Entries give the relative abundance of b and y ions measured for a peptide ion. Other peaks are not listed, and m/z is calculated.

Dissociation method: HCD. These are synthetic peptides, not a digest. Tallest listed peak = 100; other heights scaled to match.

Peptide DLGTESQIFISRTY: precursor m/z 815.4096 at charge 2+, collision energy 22
```text
182.081 ... 2 (y1)
229.118 ... 13 (b2)
283.129 ... 24 (y2)
286.140 ... 8 (b3)
387.187 ... 18 (b4)
439.230 ... 25 (y3)
514.282 ... 1 (y8^2+)
516.230 ... 16 (b5)
526.262 ... 100 (y4)
557.798 ... 1 (y9^2+)
603.262 ... 7 (b6)
622.320 ... 1 (y10^2+)
639.346 ... 44 (y5)
672.843 ... 6 (y11^2+)
674.349 ... 18 (b12^2+)
701.354 ... 22 (y12^2+)
724.873 ... 36 (b13^2+)
731.321 ... 18 (b7)
757.896 ... 3 (y13^2+)
786.414 ... 88 (y6)
844.405 ... 39 (b8)
899.499 ... 31 (y7)
991.473 ... 19 (b9)
1027.557 ... 13 (y8)
1104.557 ... 21 (b10)
1114.589 ... 30 (y9)
1191.589 ... 4 (b11)
1243.632 ... 12 (y10)
1344.679 ... 1 (y11)
1347.690 ... 5 (b12)
1401.701 ... 3 (y12)
```

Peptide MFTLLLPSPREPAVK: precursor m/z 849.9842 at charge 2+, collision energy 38
```text
147.113 ... 5 (y1)
246.181 ... 2 (y2)
279.116 ... 20 (b2)
317.218 ... 1 (y3)
380.164 ... 30 (b3)
414.271 ... 8 (y4)
442.253 ... 1 (y8^2+)
490.780 ... 3 (y9^2+)
493.248 ... 7 (b4)
547.322 ... 1 (y10^2+)
606.332 ... 3 (b5)
699.415 ... 1 (y6)
719.416 ... 1 (b6)
796.468 ... 7 (y7)
883.500 ... 4 (y8)
980.552 ... 100 (y9)
1093.636 ... 28 (y10)
1206.720 ... 18 (y11)
1285.697 ... 1 (b11)
1319.805 ... 5 (y12)
1420.852 ... 4 (y13)
1453.787 ... 1 (b13)
1567.921 ... 1 (y14)
```

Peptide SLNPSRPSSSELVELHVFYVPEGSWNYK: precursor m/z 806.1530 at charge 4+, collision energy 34
```text
147.113 ... 17 (y1)
201.123 ... 54 (b2)
310.176 ... 17 (y2)
315.166 ... 9 (b3)
424.219 ... 18 (y3)
490.727 ... 68 (y8^2+)
610.298 ... 10 (y4)
628.318 ... 5 (b12^2+)
655.352 ... 4 (b6)
677.852 ... 6 (b13^2+)
697.330 ... 9 (y5)
742.373 ... 10 (b14^2+)
754.352 ... 37 (y6)
867.444 ... 38 (b16^2+)
883.394 ... 21 (y7)
908.454 ... 7 (y23^3+)
916.979 ... 32 (b17^2+)
969.815 ... 9 (y25^3+)
980.447 ... 100 (y8)
990.513 ... 30 (b18^2+)
1072.045 ... 20 (b19^2+)
1079.516 ... 12 (y9)
1242.579 ... 5 (y10)
1389.647 ... 17 (y11)
1483.739 ... 6 (b14)
1488.716 ... 8 (y12)
1596.823 ... 6 (b15)
```

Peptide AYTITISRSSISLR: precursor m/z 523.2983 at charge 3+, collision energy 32
```text
175.119 ... 6 (y1)
235.108 ... 11 (b2)
288.203 ... 1 (y2)
336.155 ... 5 (b3)
375.235 ... 1 (y3)
409.746 ... 1 (y7^2+)
449.239 ... 1 (b4)
453.262 ... 5 (y8^2+)
488.319 ... 1 (y4)
509.804 ... 10 (y9^2+)
560.328 ... 53 (y10^2+)
575.351 ... 1 (y5)
597.330 ... 1 (b11^2+)
616.870 ... 30 (y11^2+)
662.383 ... 3 (y6)
663.371 ... 2 (b6)
667.394 ... 100 (y12^2+)
906.504 ... 1 (b8)
```

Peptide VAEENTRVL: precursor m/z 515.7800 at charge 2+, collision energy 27
```text
132.102 ... 11 (y1)
171.113 ... 55 (b2)
231.170 ... 5 (y2)
300.155 ... 11 (b3)
387.271 ... 9 (y3)
400.698 ... 8 (b7^2+)
429.198 ... 4 (b4)
430.727 ... 4 (y7^2+)
450.233 ... 7 (b8^2+)
466.246 ... 7 (y8^2+)
488.319 ... 16 (y4)
543.241 ... 2 (b5)
602.362 ... 37 (y5)
731.405 ... 47 (y6)
800.390 ... 10 (b7)
860.447 ... 100 (y7)
899.458 ... 5 (b8)
931.484 ... 70 (y8)
```

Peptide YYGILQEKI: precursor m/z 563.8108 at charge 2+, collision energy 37
```text
132.102 ... 41 (y1)
260.197 ... 100 (y2)
327.134 ... 79 (b2)
384.155 ... 91 (b3)
389.239 ... 56 (y3)
517.298 ... 46 (y4)
630.382 ... 68 (y5)
800.488 ... 96 (y7)
963.551 ... 29 (y8)
```